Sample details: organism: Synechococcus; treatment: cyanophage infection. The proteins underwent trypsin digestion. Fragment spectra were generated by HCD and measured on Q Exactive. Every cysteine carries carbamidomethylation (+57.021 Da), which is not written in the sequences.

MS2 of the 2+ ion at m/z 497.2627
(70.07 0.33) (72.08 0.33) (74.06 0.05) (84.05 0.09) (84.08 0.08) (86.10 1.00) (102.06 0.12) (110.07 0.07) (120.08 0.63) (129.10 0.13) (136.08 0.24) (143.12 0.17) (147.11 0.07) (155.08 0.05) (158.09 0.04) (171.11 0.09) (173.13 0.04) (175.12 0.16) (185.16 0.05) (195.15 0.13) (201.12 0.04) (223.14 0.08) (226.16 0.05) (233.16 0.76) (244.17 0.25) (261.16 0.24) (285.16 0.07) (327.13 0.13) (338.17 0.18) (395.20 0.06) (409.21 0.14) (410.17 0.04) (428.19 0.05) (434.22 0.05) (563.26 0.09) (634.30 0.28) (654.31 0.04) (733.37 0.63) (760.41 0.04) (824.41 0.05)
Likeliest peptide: FIVAEQMR
Certainty: near certain, 99%
Mods: none | Elemental formula: C44H72N12O12S | Theoretical neutral mass: 992.5113 Da | Intensity explained: 65% | Cleavages seen: 5 of 7 | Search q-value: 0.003 | Measured neutral mass: 992.511 Da
Ion assignments: imm. V = 72.08 | imm. E-18 = 84.05 | imm. L/I = 86.10 | imm. E = 102.06 | imm. F = 120.08 | internal VA-28 = 143.12 | y1-17 = 158.09 | internal VA = 171.11 | y1 = 175.12 | a2 = 233.16 | b2 = 261.16 | y3 = 434.22 | y4 = 563.26 | y5 = 634.30 | y6 = 733.37